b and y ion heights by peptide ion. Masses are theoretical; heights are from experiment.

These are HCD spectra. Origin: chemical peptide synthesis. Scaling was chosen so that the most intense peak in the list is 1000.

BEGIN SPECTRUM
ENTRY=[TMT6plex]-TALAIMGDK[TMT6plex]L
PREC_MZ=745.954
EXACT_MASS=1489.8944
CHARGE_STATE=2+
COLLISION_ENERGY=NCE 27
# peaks
{132.1019, 351} y1
{331.2179, 247} b1
{402.2550, 423} b2
{489.3598, 1000} y2
{515.3391, 464} b3
{586.3762, 474} b4
{661.4082, 474} y4
{680.4072, 825} b9^2
{699.4603, 567} b5
{792.4487, 495} y5
{830.5007, 371} b6
{905.5328, 278} y6
{976.5699, 381} y7
{1002.5491, 897} b8
{1089.6539, 247} y8
{1160.6910, 206} y9
END SPECTRUM

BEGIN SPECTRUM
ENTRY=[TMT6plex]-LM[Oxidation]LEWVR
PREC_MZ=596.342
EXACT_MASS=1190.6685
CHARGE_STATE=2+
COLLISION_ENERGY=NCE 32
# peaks
{175.1190, 1000} y1
{274.1874, 50} y2
{343.2543, 360} b1
{460.2667, 560} y3
{490.2897, 100} b2
{603.3737, 100} b3
{702.3933, 120} y5
{732.4163, 530} b4
{849.4287, 100} y6
{918.4957, 360} b5
{1017.5640, 210} b6
END SPECTRUM

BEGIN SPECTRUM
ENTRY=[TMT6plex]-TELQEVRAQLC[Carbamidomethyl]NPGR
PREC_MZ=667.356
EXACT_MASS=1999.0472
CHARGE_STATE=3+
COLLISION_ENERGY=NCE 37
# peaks
{175.1190, 220} y1
{329.1932, 190} y3
{331.2179, 60} b1
{443.2361, 70} y4
{460.2605, 240} b2
{536.2775, 30} y9^2
{543.3113, 120} b7^2
{573.3445, 240} b3
{578.8298, 30} b8^2
{585.8116, 1000} y10^2
{603.2668, 160} y5
{642.8591, 180} b9^2
{650.3329, 50} y11^2
{699.4011, 130} b10^2
{701.4031, 310} b4
{714.3622, 60} y12^2
{716.3508, 190} y6
{770.9043, 240} y13^2
{779.4164, 210} b11^2
{830.4457, 490} b5
{835.4256, 130} y14^2
{836.4379, 510} b12^2
{844.4094, 140} y7
{884.9643, 30} b13^2
{913.4750, 240} b14^2
{915.4465, 320} y8
{929.5141, 70} b6
END SPECTRUM

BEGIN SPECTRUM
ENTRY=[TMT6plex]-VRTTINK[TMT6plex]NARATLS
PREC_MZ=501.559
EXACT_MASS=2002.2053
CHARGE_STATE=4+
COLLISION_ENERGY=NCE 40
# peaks
{106.0499, 333} y1
{219.1339, 222} y2
{243.1735, 444} b2^2
{329.2386, 111} b1
{424.6115, 222} b7^3
{457.7847, 222} b6^2
{462.6258, 444} b8^3
{486.3049, 889} b9^3
{545.3325, 222} y8^2
{595.7001, 222} b12^3
{602.3540, 1000} y9^2
{658.8960, 333} y10^2
{709.4199, 222} y11^2
{732.3999, 111} y7
{759.9437, 111} y12^2
END SPECTRUM

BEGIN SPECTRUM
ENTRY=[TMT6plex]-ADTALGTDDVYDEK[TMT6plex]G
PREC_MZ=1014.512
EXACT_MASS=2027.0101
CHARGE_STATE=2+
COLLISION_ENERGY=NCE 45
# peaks
{301.2073, 240} b1
{416.2343, 1000} b2
{433.2972, 210} y2
{517.2819, 510} b3
{562.3398, 210} y3
{588.3190, 430} b4
{677.3668, 50} y4
{701.4031, 120} b5
{758.4246, 70} b6
{840.4301, 30} y5
{859.4723, 20} b7
{939.4985, 20} y6
{974.4992, 40} b8
{1089.5261, 70} b9
END SPECTRUM

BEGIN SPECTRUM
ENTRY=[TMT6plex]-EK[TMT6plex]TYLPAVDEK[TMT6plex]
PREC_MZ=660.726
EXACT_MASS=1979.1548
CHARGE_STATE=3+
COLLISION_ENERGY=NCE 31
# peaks
{358.7390, 30} b2^2
{359.2128, 20} b1
{376.2757, 90} y1
{409.2628, 60} b3^2
{444.2554, 250} y6^2
{490.7945, 470} b4^2
{500.7975, 20} y7^2
{505.3183, 210} y2
{547.3365, 1000} b5^2
{595.8629, 70} b6^2
{620.3453, 220} y3
{631.3815, 250} b7^2
{680.9156, 140} b8^2
{719.4137, 150} y4
{738.4291, 160} b9^2
{790.4508, 90} y5
{802.9504, 30} b10^2
{811.4819, 20} y10^2
{817.5184, 20} b3
{887.5035, 410} y6
{980.5817, 50} b4
{1000.5876, 40} y7
{1093.6658, 80} b5
END SPECTRUM

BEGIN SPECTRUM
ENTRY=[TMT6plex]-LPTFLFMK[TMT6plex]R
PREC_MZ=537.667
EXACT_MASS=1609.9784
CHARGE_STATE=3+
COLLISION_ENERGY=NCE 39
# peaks
{175.1190, 200} y1
{266.6920, 10} y2^2
{332.2123, 10} y3^2
{343.2543, 410} b1
{405.7465, 30} y4^2
{462.2885, 20} y5^2
{535.8228, 50} y6^2
{541.3547, 150} b3
{586.3466, 30} y7^2
{634.8730, 1000} y8^2
{663.4174, 20} y3
{688.4232, 220} b4
{718.9406, 100} b8^2
{801.5072, 100} b5
{810.4857, 40} y4
{923.5698, 20} y5
{948.5756, 20} b6
{1171.6859, 20} y7
{1268.7386, 10} y8
END SPECTRUM

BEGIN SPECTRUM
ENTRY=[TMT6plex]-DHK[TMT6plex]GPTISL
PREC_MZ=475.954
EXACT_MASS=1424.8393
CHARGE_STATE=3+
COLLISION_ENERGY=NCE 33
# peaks
{110.0706, 36} Imm-H
{132.1019, 286} y1
{219.1339, 589} y2
{241.6317, 89} b2^2
{345.1971, 125} b1
{420.2606, 554} b3^2
{448.7714, 786} b4^2
{482.2561, 54} b2
{497.2977, 71} b5^2
{547.8216, 1000} b6^2
{604.3636, 411} b7^2
{647.8796, 196} b8^2
END SPECTRUM

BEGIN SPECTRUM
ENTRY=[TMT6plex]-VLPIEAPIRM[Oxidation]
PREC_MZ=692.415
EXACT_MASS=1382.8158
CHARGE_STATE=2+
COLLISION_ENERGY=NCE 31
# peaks
{166.0532, 130} y1
{329.2386, 820} b1
{442.3227, 1000} b2
{528.2995, 20} y9^2
{532.2912, 40} y4
{603.3283, 220} y5
{609.8922, 280} b9^2
{652.4595, 80} b4
{732.3709, 30} y6
{781.5021, 360} b5
{852.5392, 240} b6
{942.5077, 310} y8
{1055.5918, 130} y9
{1062.6760, 50} b8
END SPECTRUM

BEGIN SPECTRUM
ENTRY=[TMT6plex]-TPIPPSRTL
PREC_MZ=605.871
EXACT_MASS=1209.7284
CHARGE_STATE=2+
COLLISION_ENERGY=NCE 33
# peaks
{132.1019, 10} y1
{233.1496, 50} y2
{331.2179, 1000} b1
{335.6978, 70} y6^2
{389.2507, 10} y3
{428.2707, 20} b2
{489.8003, 190} b7^2
{540.3242, 90} b8^2
{541.3547, 550} b3
{573.3355, 40} y5
{638.4075, 20} b4
{670.3882, 370} y6
{783.4723, 20} y7
{822.4922, 30} b6
{880.5251, 820} y8
END SPECTRUM

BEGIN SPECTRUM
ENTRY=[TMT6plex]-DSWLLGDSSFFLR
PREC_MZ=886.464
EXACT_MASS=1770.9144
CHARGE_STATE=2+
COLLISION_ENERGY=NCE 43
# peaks
{175.1190, 870} y1
{288.2030, 130} y2
{345.1971, 810} b1
{432.2292, 730} b2
{435.2714, 80} y3
{582.3398, 60} y4
{618.3085, 830} b3
{669.3719, 100} y5
{731.3926, 810} b4
{756.4039, 1000} y6
{844.4766, 300} b5
{901.4981, 70} b6
{928.4523, 150} y8
{1016.5250, 220} b7
{1041.5364, 150} y9
{1103.5570, 40} b8
{1154.6205, 140} y10
{1190.5891, 100} b9
{1340.6997, 40} y11
{1427.7318, 190} y12
END SPECTRUM

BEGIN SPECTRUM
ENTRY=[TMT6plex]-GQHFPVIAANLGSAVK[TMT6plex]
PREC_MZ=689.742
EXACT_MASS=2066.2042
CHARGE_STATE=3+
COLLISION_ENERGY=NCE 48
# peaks
{276.6582, 590} b3^2
{287.1917, 100} b1
{350.1924, 660} b4^2
{376.2757, 430} y1
{398.7188, 230} b5^2
{415.2502, 570} b2
{448.2530, 290} b6^2
{475.3441, 200} y2
{504.7950, 50} b7^2
{540.3136, 30} b8^2
{546.3813, 100} y3
{552.3091, 1000} b3
{633.4133, 80} y4
{690.4348, 180} y5
{699.3776, 410} b4
{796.4304, 20} b5
{803.5188, 20} y6
{895.4988, 30} b6
{917.5618, 10} y7
END SPECTRUM